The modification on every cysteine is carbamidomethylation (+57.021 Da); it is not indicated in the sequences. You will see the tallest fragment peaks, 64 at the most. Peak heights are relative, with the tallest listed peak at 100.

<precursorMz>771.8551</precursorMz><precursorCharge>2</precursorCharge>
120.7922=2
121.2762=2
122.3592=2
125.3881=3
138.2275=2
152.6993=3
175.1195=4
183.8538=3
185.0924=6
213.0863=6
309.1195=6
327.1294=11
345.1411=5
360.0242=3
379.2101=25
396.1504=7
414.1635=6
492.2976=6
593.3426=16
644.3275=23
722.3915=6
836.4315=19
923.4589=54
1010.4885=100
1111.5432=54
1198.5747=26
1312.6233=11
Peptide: ETNSTSSNETIGFR, probability 99%
Calculated mass: 1541.6958 Da
Error: -0.1 ppm
Matched intensity: 85%
Protein's organism: Trichoplusia ni
Ions assigned:
120.7922=2 <unassigned>
121.2762=2 <unassigned>
122.3592=2 <unassigned>
125.3881=3 <unassigned>
138.2275=2 <unassigned>
152.6993=3 <unassigned>
175.1195=4 <y1+>
183.8538=3 <unassigned>
185.0924=6 <unassigned>
213.0863=6 <b2-H2O+>
309.1195=6 <unassigned>
327.1294=11 <b3-H2O+>
345.1411=5 <b3+>
360.0242=3 <unassigned>
379.2101=25 <y3+>
396.1504=7 <unassigned>
414.1635=6 <b4-H2O+>
492.2976=6 <y4+>
593.3426=16 <y5+>
644.3275=23 <unassigned>
722.3915=6 <y6+>
836.4315=19 <y7+>
923.4589=54 <y8+>
1010.4885=100 <y9+>
1111.5432=54 <y10+>
1198.5747=26 <y11+>
1312.6233=11 <y12+>

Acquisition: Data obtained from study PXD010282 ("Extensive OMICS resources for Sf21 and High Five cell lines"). The study covers Spodoptera frugiperda and Trichoplusia ni. Sample conditions: strain: High Five; material: cells; extract: tryptic peptides, high pH reversed-phase prefractionated; method: MaxQuant Andromeda peak list, HCD FTMS. Digest: trypsin. Fragments with a clear isotope pattern were recalculated as singly charged ions.